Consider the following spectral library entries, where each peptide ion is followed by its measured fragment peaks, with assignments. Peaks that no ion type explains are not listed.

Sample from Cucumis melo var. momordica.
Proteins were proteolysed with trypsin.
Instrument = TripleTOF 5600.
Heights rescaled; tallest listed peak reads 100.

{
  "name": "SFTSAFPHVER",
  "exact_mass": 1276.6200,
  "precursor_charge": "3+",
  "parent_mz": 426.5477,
  "ms2": [[637.342,100,"y5"],[207.113,67,"a2"],[120.081,26,"F immonium"],[784.411,20,"y6"],[1043.526,16,"y9"],[942.479,14,"y8"],[855.449,14,"y7"],[242.113,13,"int. TSA-H2O"],[235.109,13,"b2"],[260.124,10,"int. TSA"],[403.230,7,"y3"],[540.289,4,"y4"],[189.087,4,"int. TS"],[171.076,4,"int. TS-H2O"],[161.092,3,"int. TS-CO"],[175.120,3,"y1"],[1172.584,3,"y10-H2O"],[304.161,2,"y2"],[336.155,2,"b3"],[513.259,2,"y9-H2O^2"],[407.192,2,"int. FTSA"],[110.071,2,"H immonium"],[159.077,1,"int. SA"],[620.315,1,"y5-NH3"],[623.284,1,"b6-H2O"],[306.145,1,"int. SAF"]]
}
How sure: very high, 99%

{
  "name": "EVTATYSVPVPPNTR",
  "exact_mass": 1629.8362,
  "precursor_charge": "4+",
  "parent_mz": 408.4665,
  "ms2": [[584.316,100,"y5"],[487.262,65,"y4"],[292.662,56,"y5^2"],[169.134,19,"int. VP-CO"],[136.076,19,"Y immonium"],[197.129,13,"int. VP"],[780.437,12,"y7"],[484.240,10,"b5-H2O"],[734.331,10,"b7-H2O"],[390.207,7,"y3"],[312.155,7,"b3-H2O"],[833.404,7,"b8-H2O"],[502.250,6,"b5"],[383.190,5,"b4-H2O"],[211.107,3,"b2-H2O"],[752.352,3,"b7"],[330.167,3,"b3"],[470.232,3,"y4-NH3"],[229.117,3,"b2"],[276.166,3,"y2"],[274.139,3,"int. TAT"],[647.304,3,"b6-H2O"],[373.185,3,"y3-NH3"],[390.721,2,"y7^2"],[173.091,2,"int. TA"],[175.116,2,"y1"],[683.380,2,"y6"],[256.128,2,"int. TAT-H2O"],[474.258,1,"a5"]]
}
How sure: very high, 99%